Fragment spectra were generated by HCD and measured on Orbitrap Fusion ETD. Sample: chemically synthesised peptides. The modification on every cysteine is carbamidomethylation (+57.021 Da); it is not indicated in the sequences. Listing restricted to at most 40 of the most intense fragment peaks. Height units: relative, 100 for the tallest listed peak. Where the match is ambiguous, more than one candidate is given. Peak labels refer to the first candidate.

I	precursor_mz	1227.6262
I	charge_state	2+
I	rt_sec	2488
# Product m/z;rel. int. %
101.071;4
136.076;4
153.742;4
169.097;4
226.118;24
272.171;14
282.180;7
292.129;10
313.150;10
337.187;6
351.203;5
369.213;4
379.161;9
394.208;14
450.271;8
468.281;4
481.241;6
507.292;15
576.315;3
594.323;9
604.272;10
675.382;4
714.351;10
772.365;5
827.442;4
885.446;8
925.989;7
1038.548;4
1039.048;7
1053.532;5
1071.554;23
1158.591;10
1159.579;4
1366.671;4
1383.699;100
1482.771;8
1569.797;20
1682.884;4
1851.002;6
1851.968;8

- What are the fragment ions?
  1383.699 b13, 226.118 int PQ, 1071.554 b10, 1569.797 y14, 507.292 int PQPAI, 394.208 int PQPA, 272.171 y2, 292.129 b2, 604.272 b5, 714.351 y6, 313.150 int QSP, 1158.591 y10, 379.161 b3, 594.323 int PQPAIS, 885.446 b8, 1482.771 y13, 1039.048 y19²⁺ M+1, 925.989 y17²⁺, 282.180 int PAI, 772.365 b7, 1053.532 b10-H2O, 369.213 int PAIS, 101.071 immonium Q, 1038.548 y19²⁺, 136.076 immonium Y, 1682.884 y15, 169.097 int PA, 468.281 int PAISV, 1366.671 b13-NH3, 1159.579 y10 M+1, 827.442 y7

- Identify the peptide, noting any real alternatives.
  1. YQSPQPAISVPQSPFLGQQEPR (prob. 0.99)